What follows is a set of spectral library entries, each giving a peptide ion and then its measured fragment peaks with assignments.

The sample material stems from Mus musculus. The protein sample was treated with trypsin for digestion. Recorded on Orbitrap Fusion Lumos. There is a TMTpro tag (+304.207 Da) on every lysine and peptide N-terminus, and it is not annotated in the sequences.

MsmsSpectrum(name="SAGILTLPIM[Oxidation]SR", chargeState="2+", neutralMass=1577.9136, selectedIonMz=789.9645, mz_array=[110.071,120.080,136.075,175.118,183.148,199.107,211.144,227.102,230.169,233.179,245.124,262.150,270.119,294.180,303.153,305.214,323.224,328.161,358.178,364.251,388.288,392.245,415.259,434.256,451.319,463.283,520.304,522.356,533.324,538.297,547.339,555.323,564.403,580.362,605.393,619.321,633.388,651.397,668.409,680.396,746.472,769.456,781.450,829.508,847.518,882.537,942.592,960.604,974.542,1052.641,1123.682,1170.667,1191.721,1210.717,1285.761,1336.763,1340.767,1353.785,1354.784,1417.780,1458.857,1470.890,1496.906,1514.919], intensity_array=[62,42,24,97,27,25,31,24,124,46,28,31,28,27,23,92,54,25,26,28,26,88,27,76,200,44,77,28,23,51,46,71,23,27,63,46,140,41,31,25,105,32,24,61,131,75,91,84,39,43,63,27,28,38,48,30,24,160,393,47,23,31,32,1000], annotation=["","","","y1","","","","","","","y2-NH3","y2","","","","whole tag","","","internal PIM[Oxidation]","a1","","b1","","","","b2","b3","","","","","y5-CH4SO","","","a4","y5","b4","","y6-CH4SO","","b5","y7-CH4SO","prec-NH3++","b6-H2O","b6","y8-CH4SO","b7-H2O","b7","","y10-CH4SO","y11-CH4SO","","","","","","","","","","","","",""])
Confidence: very high, 99%

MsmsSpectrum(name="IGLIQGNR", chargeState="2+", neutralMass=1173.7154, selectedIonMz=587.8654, mz_array=[110.071,112.087,158.092,175.119,186.087,230.170,232.177,233.180,238.082,242.150,255.109,272.135,283.103,284.196,289.162,300.130,305.214,312.130,323.224,329.156,346.183,351.247,390.303,397.181,404.285,412.256,418.298,422.177,423.162,439.204,451.320,457.215,474.241,475.319,513.355,522.357,553.272,560.408,570.299,570.836,636.399,673.492,700.408,701.487,718.512,740.404,757.430,801.550,829.545,861.503,870.514,886.565,901.363,927.533,942.545,945.558,954.553,959.569,996.561,1013.584,1041.577,1042.581,1132.699,1156.711], intensity_array=[27,48,96,369,28,164,30,60,32,54,56,117,22,42,36,29,162,73,24,106,103,35,212,31,22,24,307,28,78,40,57,122,116,218,23,29,32,113,46,24,29,60,53,428,28,58,584,24,148,27,141,68,23,52,91,276,27,34,168,1000,35,88,23,97], annotation=["","immonium R-NH3","y1-NH3","y1","internal QG","","","","","internal IQ","","y2-NH3","","internal GLI","y2","internal QGN","whole tag","","","y3-NH3","y3","","a1","","","internal GLIQ","b1","","","","","y4-NH3","y4","b2","","","","a3","y5-NH3","","","a4","y6","b4","","y7-NH3","y7","a5","b5","","","b6","","","","","","","","","","","",""])
Confidence: very high, 99%

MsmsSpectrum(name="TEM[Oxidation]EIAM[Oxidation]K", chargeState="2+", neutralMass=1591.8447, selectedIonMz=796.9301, mz_array=[110.071,175.118,178.298,230.169,232.176,248.193,276.215,305.214,322.239,348.256,376.288,378.268,388.257,388.288,406.262,451.319,507.308,527.221,534.356,535.303,598.356,605.393,618.340,669.390,682.343,693.370,710.926,718.477,719.920,747.383,758.035,782.478,811.380,832.472,860.466,882.420,896.467,924.462,930.552,931.503,988.537,995.502,1014.541,1059.597,1078.535,1123.595,1139.562,1225.653,1235.696,1291.720,1299.685,1303.717,1304.713,1367.711,1368.711,1371.721,1378.816,1432.726,1437.723,1442.812,1446.841,1464.851,1510.837,1528.849], intensity_array=[50,36,33,307,72,49,111,252,53,46,92,52,38,115,187,295,92,37,237,182,54,244,78,89,32,37,33,109,34,259,32,44,142,96,249,33,83,108,54,207,33,93,80,84,65,47,33,42,55,31,37,145,295,78,208,136,66,38,74,105,34,1000,49,806], annotation=["","","","","","","","whole tag","","","","a1","","","b1","y1","a2","","y2-CH4SO","b2","y2","y3-CH4SO","b3-CH4SO","y3","b3","","","y4-CH4SO","","b4-CH4SO","","y4","b4","","b5-CH4SO","","a5","b5","","b6-CH4SO","","b6","","","b7-CH4SO","y7-CH4SO","","","","","","","","","","","","","","","","","",""])
Confidence: very high, 99%

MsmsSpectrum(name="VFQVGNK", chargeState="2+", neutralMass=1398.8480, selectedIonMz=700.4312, mz_array=[110.071,173.149,175.119,179.169,226.118,230.170,232.176,248.193,276.134,304.161,304.230,305.214,323.224,325.186,348.256,376.251,376.287,388.288,404.282,451.319,473.304,490.330,523.354,551.350,565.362,568.378,573.368,601.362,605.354,622.384,651.415,656.440,662.326,672.436,679.409,691.422,721.452,737.516,750.482,778.477,835.499,836.435,849.509,921.542,949.409,949.540,967.553,979.553,996.578,1095.648,1167.679,1170.692,1180.654,1221.695,1222.568,1222.697,1226.593,1238.719,1239.720,1242.730,1335.772,1354.575,1362.740,1382.828], intensity_array=[42,28,63,30,91,288,67,30,34,63,48,456,45,24,169,1000,297,143,624,280,50,89,50,251,98,33,209,788,24,507,96,31,54,264,474,28,281,32,89,240,72,23,105,26,45,84,63,29,301,56,39,61,35,29,24,67,40,149,347,245,81,28,24,93], annotation=["","","","","","","","","internal FQ","","","whole tag","","","","","a1","","b1","y1","","","a2","b2","y2","","","","y3-NH3","y3","a3","","","","b3","prec-H2O++","y4","","a4","b4","b5","","y5","a6","","b6","","y6-NH3","y6","","","","","","","","","","","","","","",""])
Confidence: very high, 99%

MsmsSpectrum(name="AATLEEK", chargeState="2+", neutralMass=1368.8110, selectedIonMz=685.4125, mz_array=[173.149,178.166,179.169,230.170,233.180,248.194,268.165,304.230,305.214,348.257,376.251,388.288,418.298,419.294,447.289,451.320,504.309,520.342,530.325,548.336,562.351,580.362,593.328,617.395,619.330,633.425,643.409,661.420,690.362,691.393,694.376,709.405,762.394,762.469,790.463,822.488,834.438,891.510,901.493,905.529,908.487,919.504,923.537,936.531,937.516,976.560,994.572,1047.589,1049.544,1055.570,1057.571,1059.582,1065.610,1122.636,1137.643,1140.654,1179.662,1184.671,1190.670,1191.665,1208.682,1209.682,1325.796,1351.807], intensity_array=[58,22,45,624,194,39,22,33,469,272,987,158,28,86,625,639,74,80,91,658,56,561,20,33,21,109,143,503,21,68,21,555,31,74,645,336,32,67,21,21,21,450,359,36,138,26,411,20,21,21,24,41,239,49,65,269,26,36,30,122,415,1000,32,126], annotation=["","","","","","","","","whole tag","a1","b1","","","a2","b2","y1","","a3","b3-H2O","b3","y2-H2O","y2","","","","a4","b4-H2O","b4","","y3-H2O","","y3","","a5","b5","y4","","a6","b6-H2O","y5-H2O","","b6","y5","","","y6-H2O","y6","","","","","","","","","","","","","","","","",""])
Confidence: very high, 99%